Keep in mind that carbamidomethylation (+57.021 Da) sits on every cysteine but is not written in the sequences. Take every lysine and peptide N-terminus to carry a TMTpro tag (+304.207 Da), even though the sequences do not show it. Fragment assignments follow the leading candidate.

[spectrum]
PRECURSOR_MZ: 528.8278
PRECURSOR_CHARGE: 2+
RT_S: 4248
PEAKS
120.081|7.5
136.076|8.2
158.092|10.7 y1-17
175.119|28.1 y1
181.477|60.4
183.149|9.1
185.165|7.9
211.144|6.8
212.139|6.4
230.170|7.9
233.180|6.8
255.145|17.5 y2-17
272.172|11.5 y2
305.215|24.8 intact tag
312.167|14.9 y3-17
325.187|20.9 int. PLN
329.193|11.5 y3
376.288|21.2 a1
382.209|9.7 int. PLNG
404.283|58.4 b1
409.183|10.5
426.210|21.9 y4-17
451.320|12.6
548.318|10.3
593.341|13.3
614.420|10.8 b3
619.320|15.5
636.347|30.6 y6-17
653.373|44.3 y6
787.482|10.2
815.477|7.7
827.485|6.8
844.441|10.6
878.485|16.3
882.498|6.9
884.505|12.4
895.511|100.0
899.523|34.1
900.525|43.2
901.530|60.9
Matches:
* VPLNGPR (confidence 0.99)
Modifications: only the fixed ones | Molecular formula: C41[13C]7H82N12[15N]2O12 | Monoisotopic mass: 1055.6412 Da | Backbone bonds with an ion: 5 of 6 | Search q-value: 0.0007 | Protein match: Protein arginine N-methyltransferase 7 (Prmt7, Q922X9) | Residues: 660-666 | Order not shown by the fragments: P2-L3

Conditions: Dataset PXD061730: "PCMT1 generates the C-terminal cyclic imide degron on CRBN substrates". Species listed for the study: Homo sapiens and Mus musculus. Conditions of this sample: run type: fraction series; material: hippocampus; tmt channels: wild type and Crbn knockout mice (4 each); fraction: 14. Cleavage enzyme: trypsin. How were the spectra acquired? On Orbitrap Eclipse, using HCD.